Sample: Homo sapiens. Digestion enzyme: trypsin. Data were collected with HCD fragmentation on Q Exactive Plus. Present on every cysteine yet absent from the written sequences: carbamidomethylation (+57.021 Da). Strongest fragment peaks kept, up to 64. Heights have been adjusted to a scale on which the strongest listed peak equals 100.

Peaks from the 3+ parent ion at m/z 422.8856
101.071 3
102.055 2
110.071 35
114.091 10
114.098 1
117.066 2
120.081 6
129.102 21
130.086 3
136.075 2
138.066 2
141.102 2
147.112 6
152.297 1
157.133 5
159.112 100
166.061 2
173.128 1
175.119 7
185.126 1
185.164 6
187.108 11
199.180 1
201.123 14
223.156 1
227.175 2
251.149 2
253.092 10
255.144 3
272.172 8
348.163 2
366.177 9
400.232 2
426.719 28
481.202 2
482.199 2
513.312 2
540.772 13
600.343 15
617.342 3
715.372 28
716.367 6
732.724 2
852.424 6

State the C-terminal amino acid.
Arginine, i.e. R.

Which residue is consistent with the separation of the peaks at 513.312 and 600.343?
Gap 87.031: serine (S), residue mass 87.032.

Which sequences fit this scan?
SVDIHDSIQPR
Conf.: 99%
Not ruled out: n/a

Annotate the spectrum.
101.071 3 imm(Q)
102.055 2 n/a
110.071 35 imm(H)
114.091 10 n/a
114.098 1 n/a
117.066 2 n/a
120.081 6 n/a
129.102 21 n/a
130.086 3 n/a
136.075 2 n/a
138.066 2 n/a
141.102 2 n/a
147.112 6 n/a
152.297 1 n/a
157.133 5 n/a
159.112 100 a2
166.061 2 n/a
173.128 1 internal-SI-CO
175.119 7 y1
185.126 1 n/a
185.164 6 n/a
187.108 11 b2
199.180 1 n/a
201.123 14 internal-SI
223.156 1 internal-IH-CO
227.175 2 n/a
251.149 2 internal-IH
253.092 10 internal-HD
255.144 3 y2-NH3
272.172 8 y2
348.163 2 n/a
366.177 9 internal-DIH
400.232 2 y3
426.719 28 y7^2+
481.202 2 internal-DIHD
482.199 2 n/a
513.312 2 y4
540.772 13 y9^2+
600.343 15 y5
617.342 3 n/a
715.372 28 y6
716.367 6 n/a
732.724 2 n/a
852.424 6 y7

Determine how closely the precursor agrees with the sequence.
The mass error is -1.1 ppm, as the calculated m/z is 422.8861.